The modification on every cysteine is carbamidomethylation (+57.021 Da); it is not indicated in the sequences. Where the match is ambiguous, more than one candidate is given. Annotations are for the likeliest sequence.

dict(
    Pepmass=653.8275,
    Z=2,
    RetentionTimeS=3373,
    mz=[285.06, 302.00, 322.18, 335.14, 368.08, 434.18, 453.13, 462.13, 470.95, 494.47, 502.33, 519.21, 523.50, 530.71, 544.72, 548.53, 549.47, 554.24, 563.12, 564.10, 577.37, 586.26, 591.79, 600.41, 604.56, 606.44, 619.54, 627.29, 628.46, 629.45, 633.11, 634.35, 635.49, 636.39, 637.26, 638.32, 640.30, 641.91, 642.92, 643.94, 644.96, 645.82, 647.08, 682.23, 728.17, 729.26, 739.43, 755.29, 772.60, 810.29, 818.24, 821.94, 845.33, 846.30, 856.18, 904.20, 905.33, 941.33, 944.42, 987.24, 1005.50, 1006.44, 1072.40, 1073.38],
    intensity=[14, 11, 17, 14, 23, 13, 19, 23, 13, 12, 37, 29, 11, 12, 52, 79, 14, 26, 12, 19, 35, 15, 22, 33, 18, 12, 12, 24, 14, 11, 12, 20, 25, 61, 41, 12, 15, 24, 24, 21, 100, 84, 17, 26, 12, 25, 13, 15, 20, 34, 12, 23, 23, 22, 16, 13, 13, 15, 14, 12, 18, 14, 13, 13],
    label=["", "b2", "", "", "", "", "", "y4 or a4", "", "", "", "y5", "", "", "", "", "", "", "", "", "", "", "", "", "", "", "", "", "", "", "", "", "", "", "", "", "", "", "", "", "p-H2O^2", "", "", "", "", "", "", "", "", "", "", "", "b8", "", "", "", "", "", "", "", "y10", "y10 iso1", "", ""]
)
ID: WDTSGLQGMALK - probable, 90%
Elemental formula: C57H91N15O18S; Theoretical neutral mass: 1305.6387 Da; Backbone bonds with an ion: 3 of 11; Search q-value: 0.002; Neutral mass: 1305.640 Da

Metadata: Enzyme used for proteolysis: trypsin. How were the ions fragmented? By CID. Fragment m/z values are accurate only to about 0.5.